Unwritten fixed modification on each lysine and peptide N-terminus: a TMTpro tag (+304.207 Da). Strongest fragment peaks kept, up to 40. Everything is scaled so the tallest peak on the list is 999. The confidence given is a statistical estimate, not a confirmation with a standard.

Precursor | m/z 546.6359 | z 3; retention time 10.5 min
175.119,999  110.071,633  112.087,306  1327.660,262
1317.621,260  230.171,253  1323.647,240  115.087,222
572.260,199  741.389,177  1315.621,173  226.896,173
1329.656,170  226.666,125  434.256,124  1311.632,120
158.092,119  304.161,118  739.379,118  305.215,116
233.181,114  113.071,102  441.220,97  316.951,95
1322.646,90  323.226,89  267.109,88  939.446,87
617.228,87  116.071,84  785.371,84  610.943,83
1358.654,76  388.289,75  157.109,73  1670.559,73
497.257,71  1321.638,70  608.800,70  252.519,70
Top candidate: EAKEMHER, near certain, 99%
Mods: only the fixed ones
Molecular formula: C57[13C]14H118N16[15N]4O21S
Monoisotopic mass: 1636.8852 Da
Mass error: +0.4 ppm
Explained intensity: 42%
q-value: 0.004
Protein match: DnaJ homolog subfamily C member 8 (DNAJC8, O75937)
Protein positions: 181-188
Species: Homo sapiens
Precursor neutral mass: 1636.886 Da
Order not shown by the fragments: A2-E4
Annotation: 110.071 is immonium H; 112.087 is immonium R-NH3; 157.109 is y1-H2O; 158.092 is y1-NH3; 175.119 is y1; 304.161 is y2; 305.215 is tag ion; 434.256 is b1; 441.220 is y3; 572.260 is y4

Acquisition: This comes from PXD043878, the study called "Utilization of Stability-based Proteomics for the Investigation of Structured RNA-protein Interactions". Taxonomy: Homo sapiens. Sample conditions: strain: LNCaP; material: nuclear lysate. Proteins were proteolysed with trypsin. Measured on Orbitrap Exploris 480 (HCD).